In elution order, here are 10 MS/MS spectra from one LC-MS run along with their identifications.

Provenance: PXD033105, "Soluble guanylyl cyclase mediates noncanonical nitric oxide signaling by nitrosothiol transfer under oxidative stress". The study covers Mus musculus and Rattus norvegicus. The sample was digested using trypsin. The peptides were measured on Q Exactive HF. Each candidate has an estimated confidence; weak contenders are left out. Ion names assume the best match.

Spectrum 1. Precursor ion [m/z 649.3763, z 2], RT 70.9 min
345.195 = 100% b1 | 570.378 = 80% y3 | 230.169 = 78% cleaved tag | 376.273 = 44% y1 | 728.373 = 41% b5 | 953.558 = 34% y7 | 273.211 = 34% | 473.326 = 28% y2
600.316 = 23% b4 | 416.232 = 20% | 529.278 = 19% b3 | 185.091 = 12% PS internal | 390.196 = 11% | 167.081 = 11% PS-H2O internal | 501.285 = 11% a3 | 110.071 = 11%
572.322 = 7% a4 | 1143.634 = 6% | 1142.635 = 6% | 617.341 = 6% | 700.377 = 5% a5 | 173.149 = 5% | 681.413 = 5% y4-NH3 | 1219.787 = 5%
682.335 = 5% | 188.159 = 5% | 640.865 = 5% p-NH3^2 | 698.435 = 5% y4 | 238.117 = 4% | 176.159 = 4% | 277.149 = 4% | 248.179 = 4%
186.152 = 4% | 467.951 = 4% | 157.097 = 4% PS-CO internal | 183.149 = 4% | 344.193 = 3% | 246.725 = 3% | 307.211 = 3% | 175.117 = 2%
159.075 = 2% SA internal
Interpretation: [+229.1629]-DPSAQPPK[+229.1629]
Conf.: confident
Other possibilities: none
Elemental formula: C52[13C]8H98N12[15N]2O17; Explained intensity: 77%; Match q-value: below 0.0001; Precursor neutral mass: 1296.738 Da; Stretches of unproven order: P2-S3

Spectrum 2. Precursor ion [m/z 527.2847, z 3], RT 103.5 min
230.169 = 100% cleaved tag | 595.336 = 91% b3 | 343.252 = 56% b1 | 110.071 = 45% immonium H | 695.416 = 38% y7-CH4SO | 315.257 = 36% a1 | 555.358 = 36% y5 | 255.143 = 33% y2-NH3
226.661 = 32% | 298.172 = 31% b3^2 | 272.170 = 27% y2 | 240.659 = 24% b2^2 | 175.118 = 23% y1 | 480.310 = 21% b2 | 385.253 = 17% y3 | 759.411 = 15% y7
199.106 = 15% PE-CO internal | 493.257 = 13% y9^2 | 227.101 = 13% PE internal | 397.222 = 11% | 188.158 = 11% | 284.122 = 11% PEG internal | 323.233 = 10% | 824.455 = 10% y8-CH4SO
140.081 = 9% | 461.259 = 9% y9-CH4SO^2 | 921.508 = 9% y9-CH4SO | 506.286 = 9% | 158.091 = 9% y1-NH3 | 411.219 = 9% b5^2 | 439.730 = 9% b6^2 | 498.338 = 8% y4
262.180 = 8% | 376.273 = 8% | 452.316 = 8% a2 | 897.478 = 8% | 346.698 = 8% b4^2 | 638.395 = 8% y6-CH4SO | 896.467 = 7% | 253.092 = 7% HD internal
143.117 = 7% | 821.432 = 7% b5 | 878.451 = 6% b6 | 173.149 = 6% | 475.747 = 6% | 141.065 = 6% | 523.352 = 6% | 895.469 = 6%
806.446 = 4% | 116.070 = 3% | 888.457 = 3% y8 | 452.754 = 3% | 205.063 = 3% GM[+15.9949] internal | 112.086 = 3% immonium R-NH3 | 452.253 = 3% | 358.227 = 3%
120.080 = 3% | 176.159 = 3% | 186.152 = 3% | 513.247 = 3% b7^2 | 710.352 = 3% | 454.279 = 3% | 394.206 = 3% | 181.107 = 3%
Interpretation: [+229.1629]-LHDPEGM[+15.9949]GIIPR
Conf.: confident
Other possibilities: none
Elemental formula: C66[13C]4H115N18[15N]O20S; Explained intensity: 80%; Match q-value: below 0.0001; Precursor neutral mass: 1578.832 Da; Stretches of unproven order: none

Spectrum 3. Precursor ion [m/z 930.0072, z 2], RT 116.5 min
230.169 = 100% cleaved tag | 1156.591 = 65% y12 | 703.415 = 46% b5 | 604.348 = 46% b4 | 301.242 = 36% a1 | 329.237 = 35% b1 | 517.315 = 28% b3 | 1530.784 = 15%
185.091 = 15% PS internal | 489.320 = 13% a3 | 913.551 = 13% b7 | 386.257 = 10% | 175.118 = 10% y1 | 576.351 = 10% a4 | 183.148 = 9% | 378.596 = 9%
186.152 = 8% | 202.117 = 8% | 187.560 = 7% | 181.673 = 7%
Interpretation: [+229.1629]-VTSSVPLPSGGTSTPSR
Conf.: probable
Other possibilities: none
Elemental formula: C76[13C]4H136N21[15N]O28; Explained intensity: 85%; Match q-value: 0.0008; Precursor neutral mass: 1858.000 Da; Stretches of unproven order: T2-S3, P6-L7, P8-S16

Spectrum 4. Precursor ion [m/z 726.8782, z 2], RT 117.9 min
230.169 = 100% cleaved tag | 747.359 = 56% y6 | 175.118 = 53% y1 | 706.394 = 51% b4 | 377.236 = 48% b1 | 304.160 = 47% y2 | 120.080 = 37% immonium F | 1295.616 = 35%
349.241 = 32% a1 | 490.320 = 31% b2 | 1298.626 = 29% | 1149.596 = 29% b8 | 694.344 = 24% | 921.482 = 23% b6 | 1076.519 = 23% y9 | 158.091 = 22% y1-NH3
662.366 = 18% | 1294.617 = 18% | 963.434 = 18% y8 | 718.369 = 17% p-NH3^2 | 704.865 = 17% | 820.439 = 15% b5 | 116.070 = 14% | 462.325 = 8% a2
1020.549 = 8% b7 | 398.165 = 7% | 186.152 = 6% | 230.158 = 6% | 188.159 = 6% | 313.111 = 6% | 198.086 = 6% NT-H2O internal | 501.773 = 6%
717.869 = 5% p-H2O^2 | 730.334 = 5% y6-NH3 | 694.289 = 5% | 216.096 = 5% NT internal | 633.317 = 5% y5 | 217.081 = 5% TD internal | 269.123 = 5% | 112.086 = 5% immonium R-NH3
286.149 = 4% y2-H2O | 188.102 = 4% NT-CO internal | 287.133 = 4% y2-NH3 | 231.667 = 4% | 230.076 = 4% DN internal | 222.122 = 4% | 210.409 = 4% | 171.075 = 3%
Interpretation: [+229.1629]-FITDNTVEER
Conf.: confident
Other possibilities: none
Elemental formula: C60[13C]4H102N15[15N]O22; Explained intensity: 75%; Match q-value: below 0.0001; Precursor neutral mass: 1451.742 Da; Stretches of unproven order: T3-D4

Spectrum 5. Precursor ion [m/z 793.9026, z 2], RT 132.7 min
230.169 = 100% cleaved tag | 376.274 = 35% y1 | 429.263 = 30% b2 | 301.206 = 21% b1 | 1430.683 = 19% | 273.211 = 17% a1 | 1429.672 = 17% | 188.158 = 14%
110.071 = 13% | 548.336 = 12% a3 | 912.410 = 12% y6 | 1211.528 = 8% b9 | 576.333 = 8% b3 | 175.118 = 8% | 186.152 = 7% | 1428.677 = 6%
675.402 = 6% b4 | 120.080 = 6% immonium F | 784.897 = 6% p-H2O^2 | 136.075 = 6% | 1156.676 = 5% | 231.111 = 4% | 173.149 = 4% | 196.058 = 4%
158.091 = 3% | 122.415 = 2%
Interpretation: [+229.1629]-AQFVSC[+45.9877]GQDK[+229.1629]
Conf.: confident
Other possibilities: none
Elemental formula: C62[13C]8H113N15[15N]2O20S2; Explained intensity: 70%; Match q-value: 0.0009; Precursor neutral mass: 1585.791 Da; Stretches of unproven order: S5-D9

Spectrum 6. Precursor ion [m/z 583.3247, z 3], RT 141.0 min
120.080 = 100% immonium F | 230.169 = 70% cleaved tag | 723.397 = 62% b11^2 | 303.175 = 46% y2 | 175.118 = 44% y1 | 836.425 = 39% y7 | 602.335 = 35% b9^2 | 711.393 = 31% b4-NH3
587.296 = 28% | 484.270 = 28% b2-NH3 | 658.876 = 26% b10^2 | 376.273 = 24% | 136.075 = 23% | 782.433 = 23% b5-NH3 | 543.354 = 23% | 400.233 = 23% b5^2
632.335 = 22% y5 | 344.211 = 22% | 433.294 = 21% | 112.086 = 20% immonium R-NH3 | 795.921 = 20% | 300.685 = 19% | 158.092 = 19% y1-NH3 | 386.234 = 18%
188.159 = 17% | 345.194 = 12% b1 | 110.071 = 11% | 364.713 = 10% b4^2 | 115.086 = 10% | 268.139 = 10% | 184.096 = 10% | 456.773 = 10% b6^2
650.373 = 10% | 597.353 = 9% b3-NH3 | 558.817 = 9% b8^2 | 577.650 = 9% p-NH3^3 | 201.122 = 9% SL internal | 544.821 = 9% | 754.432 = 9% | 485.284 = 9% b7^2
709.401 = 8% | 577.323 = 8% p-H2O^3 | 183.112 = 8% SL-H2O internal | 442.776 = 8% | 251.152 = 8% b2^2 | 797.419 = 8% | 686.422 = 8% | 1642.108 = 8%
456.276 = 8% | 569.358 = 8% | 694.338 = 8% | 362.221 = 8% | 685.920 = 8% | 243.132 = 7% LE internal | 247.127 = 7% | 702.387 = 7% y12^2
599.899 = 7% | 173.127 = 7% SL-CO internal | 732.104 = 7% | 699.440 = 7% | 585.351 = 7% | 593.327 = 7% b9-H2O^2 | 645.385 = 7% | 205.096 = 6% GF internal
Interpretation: [+229.1629]-DRLNALGFSLEQR
Conf.: confident
Other possibilities: none
Elemental formula: C73[13C]4H127N22[15N]O23; Explained intensity: 64%; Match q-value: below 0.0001; Precursor neutral mass: 1746.952 Da; Stretches of unproven order: L3-N4

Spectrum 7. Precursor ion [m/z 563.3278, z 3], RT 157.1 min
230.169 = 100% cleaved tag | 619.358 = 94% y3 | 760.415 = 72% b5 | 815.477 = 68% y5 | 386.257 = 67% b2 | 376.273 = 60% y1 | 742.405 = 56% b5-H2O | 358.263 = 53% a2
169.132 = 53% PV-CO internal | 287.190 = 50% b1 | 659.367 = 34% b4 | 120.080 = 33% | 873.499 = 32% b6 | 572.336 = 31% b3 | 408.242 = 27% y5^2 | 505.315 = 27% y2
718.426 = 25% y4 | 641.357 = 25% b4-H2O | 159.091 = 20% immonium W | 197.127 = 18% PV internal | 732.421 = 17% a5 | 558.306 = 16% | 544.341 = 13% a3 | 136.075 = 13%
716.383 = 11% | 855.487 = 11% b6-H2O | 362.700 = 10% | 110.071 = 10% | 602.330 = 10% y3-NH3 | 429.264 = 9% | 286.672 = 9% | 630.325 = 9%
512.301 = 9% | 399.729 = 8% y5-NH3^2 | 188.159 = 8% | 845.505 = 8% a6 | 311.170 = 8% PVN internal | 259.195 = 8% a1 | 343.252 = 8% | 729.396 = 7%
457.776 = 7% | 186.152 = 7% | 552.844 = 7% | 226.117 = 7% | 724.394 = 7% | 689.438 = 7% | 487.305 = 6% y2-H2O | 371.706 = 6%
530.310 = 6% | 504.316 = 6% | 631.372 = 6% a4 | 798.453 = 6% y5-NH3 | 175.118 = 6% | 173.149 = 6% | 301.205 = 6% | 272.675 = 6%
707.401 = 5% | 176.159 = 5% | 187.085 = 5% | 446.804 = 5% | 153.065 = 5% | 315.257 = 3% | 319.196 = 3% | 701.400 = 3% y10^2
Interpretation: [+229.1629]-GVWSTLPVNEK[+229.1629]
Conf.: confident
Other possibilities: none
Elemental formula: C72[13C]8H128N16[15N]2O21; Explained intensity: 79%; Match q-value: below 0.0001; Precursor neutral mass: 1686.962 Da; Stretches of unproven order: none

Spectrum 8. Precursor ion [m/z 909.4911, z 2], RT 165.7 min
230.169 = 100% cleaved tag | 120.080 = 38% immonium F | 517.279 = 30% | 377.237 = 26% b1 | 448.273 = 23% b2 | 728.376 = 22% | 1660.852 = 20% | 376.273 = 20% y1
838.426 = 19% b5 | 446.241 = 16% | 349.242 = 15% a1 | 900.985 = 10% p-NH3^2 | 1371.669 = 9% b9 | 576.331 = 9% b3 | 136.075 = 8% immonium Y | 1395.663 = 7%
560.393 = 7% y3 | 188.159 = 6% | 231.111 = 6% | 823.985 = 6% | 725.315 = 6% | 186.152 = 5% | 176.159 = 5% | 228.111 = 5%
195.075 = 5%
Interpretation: [+229.1629]-FAQFDEYQLAK[+229.1629]
Conf.: confident
Other possibilities: none
Elemental formula: C80[13C]8H130N16[15N]2O23; Explained intensity: 67%; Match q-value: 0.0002; Precursor neutral mass: 1816.968 Da; Stretches of unproven order: F4-D5, E6-Q8

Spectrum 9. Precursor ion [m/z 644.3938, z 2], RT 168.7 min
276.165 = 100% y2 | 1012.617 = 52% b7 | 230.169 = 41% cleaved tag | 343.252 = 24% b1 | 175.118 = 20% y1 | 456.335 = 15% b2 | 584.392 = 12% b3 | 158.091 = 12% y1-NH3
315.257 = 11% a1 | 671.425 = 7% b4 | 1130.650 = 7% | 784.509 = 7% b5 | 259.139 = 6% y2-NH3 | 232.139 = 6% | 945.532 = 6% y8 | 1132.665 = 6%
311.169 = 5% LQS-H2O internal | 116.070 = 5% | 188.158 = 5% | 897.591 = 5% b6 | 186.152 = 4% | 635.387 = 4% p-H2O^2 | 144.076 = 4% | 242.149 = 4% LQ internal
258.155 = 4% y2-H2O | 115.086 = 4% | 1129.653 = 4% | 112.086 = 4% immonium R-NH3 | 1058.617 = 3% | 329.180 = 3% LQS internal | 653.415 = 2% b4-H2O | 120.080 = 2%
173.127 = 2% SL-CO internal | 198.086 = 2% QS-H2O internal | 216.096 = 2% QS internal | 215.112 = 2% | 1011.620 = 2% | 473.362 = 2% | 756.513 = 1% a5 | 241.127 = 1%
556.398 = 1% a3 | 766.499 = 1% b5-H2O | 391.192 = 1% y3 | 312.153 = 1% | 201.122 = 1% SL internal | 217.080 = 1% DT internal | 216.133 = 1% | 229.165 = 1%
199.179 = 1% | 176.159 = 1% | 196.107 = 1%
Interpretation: [+229.1629]-LLQSLLDTR
Conf.: confident
Other possibilities: none
Elemental formula: C54[13C]4H103N14[15N]O17; Explained intensity: 85%; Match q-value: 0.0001; Precursor neutral mass: 1286.773 Da; Stretches of unproven order: none

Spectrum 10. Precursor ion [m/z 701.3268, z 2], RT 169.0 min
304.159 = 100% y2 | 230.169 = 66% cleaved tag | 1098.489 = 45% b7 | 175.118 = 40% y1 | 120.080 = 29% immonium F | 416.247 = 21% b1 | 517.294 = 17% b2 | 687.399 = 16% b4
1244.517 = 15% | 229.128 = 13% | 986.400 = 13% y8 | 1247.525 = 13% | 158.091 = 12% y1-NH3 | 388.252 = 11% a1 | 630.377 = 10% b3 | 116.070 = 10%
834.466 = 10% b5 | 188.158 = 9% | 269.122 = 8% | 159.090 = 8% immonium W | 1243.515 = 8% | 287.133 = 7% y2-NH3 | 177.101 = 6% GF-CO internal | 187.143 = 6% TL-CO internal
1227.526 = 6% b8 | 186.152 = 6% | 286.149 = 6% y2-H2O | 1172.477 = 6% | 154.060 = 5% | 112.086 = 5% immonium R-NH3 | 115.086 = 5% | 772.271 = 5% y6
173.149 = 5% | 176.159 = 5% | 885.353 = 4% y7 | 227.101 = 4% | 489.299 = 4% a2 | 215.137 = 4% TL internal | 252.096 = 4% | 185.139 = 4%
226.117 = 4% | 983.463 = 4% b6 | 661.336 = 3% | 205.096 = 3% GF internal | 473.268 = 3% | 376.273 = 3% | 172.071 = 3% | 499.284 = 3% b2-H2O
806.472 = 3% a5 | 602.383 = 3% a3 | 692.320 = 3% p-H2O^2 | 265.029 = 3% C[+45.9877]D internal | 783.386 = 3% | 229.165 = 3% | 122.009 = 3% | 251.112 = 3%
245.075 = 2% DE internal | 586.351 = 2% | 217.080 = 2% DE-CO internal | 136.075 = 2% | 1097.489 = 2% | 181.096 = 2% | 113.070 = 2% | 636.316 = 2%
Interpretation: [+229.1629]-WTLGFC[+45.9877]DER
Conf.: confident
Other possibilities: none
Elemental formula: C59[13C]4H93N14[15N]O17S2; Explained intensity: 75%; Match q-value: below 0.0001; Precursor neutral mass: 1400.639 Da; Stretches of unproven order: none